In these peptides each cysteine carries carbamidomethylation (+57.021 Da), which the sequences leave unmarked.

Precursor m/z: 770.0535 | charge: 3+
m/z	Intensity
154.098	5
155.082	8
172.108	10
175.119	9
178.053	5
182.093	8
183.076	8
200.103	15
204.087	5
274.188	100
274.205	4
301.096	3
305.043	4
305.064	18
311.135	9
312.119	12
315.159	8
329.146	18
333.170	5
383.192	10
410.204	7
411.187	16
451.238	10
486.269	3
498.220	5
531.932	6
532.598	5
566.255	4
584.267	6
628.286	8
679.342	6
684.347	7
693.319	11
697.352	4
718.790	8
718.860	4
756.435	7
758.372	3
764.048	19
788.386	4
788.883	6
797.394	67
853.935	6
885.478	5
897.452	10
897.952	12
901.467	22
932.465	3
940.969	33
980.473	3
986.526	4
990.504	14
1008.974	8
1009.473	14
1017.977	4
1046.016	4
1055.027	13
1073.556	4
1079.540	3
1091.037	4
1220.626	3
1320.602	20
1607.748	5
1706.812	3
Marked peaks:
m/z 175.119: y1 +R
m/z 274.188: y2 +V
m/z 486.269: y4 +PD
m/z 901.467: y7 +CVR
m/z 451.238: y7^2
m/z 684.347: y11^2
m/z 797.394: y13^2 +PE
m/z 853.935: y14^2 +I
m/z 897.452: y15^2 +S
m/z 940.969: y16^2 +S
m/z 990.504: y17^2 +V
m/z 1055.027: y18^2 +E
m/z 200.103: b2 +QA
m/z 329.146: b3 +E
m/z 1017.977: b18^2
m/z 788.386: y13-18^2
m/z 788.883: y13-17^2
m/z 1046.016: y18-18^2
m/z 182.093: b2-18
m/z 183.076: b2-17
m/z 311.135: b3-18
m/z 312.119: b3-17
m/z 410.204: b4-18
m/z 411.187: b4-17
m/z 498.220: b5-17
m/z 584.267: b6-18
m/z 697.352: b7-18
m/z 1008.974: b18-18^2
m/z 1009.473: b18-17^2
m/z 172.108: a2
m/z 764.048: p-18^3
m/z 693.319: int PEHLTN(+0.98)
m/z 897.952: y15^2 isotope
Peptide: QAEVSSIPEHLTN(+0.98)CVRPDVR
Confidence: 98%
Not ruled out: none
PTMs: deamidation on N13; Monoisotopic mass: 2307.1277 Da; Precursor error: +4.7 ppm; Bonds covered: 11 of 19; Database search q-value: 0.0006; Observed mass: 2307.139 Da; Residues the ladder does not order: Q1-A2, P8-E9, H10-N13, C14-R16, P17-D18

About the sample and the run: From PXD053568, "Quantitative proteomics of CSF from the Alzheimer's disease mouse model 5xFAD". The sample material stems from Mus musculus. The study tests how amyloid pathology in the 5xFAD Alzheimer's disease mouse model changes the cerebrospinal fluid proteome, using an improved CSF collection method. CSF from 7-month-old 5xFAD mice and wild-type littermates (n = 5 each) was analysed by label-free LC-MS/MS with both data-dependent and data-independent acquisition. Conditions of this sample: material: cerebrospinal fluid. Digestion of the proteins employed trypsin. Measured on Q Exactive HF (HCD).